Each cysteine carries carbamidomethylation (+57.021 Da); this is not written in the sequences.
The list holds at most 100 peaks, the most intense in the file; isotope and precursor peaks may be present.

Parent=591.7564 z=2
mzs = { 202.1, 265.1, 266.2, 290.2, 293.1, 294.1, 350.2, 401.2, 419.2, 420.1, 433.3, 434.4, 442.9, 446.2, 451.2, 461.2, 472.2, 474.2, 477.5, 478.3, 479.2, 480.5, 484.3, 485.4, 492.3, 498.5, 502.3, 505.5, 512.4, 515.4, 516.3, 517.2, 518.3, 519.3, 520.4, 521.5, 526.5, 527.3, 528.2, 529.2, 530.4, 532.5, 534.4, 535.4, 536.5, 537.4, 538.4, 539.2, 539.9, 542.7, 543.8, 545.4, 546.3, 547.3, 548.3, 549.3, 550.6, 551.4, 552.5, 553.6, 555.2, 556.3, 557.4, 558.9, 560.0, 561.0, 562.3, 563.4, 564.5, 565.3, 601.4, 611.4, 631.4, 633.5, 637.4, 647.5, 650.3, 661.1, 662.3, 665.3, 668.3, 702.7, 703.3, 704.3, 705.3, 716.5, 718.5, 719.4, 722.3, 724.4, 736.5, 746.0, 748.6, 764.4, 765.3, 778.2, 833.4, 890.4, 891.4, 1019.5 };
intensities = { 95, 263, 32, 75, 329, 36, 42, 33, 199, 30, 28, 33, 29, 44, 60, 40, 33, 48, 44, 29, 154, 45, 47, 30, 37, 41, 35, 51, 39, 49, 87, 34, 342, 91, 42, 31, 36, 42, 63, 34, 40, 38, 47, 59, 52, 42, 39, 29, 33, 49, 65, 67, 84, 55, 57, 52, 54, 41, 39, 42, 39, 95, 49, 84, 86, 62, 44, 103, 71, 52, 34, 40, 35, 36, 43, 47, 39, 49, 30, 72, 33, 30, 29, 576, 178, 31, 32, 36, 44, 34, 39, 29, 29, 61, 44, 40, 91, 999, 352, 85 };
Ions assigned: a2 265.1 | y2 290.2 | b2 293.1 | b3 350.2 | y3-H2O 401.2 | y3 419.2 | y3 iso1 420.1 | b4-H2O 461.2 | b4 479.2 | y4 518.3 | y4 iso1 519.3 | b5 665.3 | y5 704.3 | y5 iso1 705.3 | b6 764.4 | y6 833.4 | y7 890.4 | y7 iso1 891.4 | y8 1019.5
Assignment: YEGEWVEDR
Estimated probability: 99%
Modifications: none; Protein: MORN repeat-containing protein 1 (TCDM_02092, V5BX28); Observed mass: 1181.498 Da

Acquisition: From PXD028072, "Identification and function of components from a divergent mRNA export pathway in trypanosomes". The biological material was derived from Trypanosoma cruzi Dm28c. Proteolysis was carried out with trypsin. MS used: LTQ Orbitrap XL ETD. Fragment masses are of low resolution, good to about 0.5 m/z.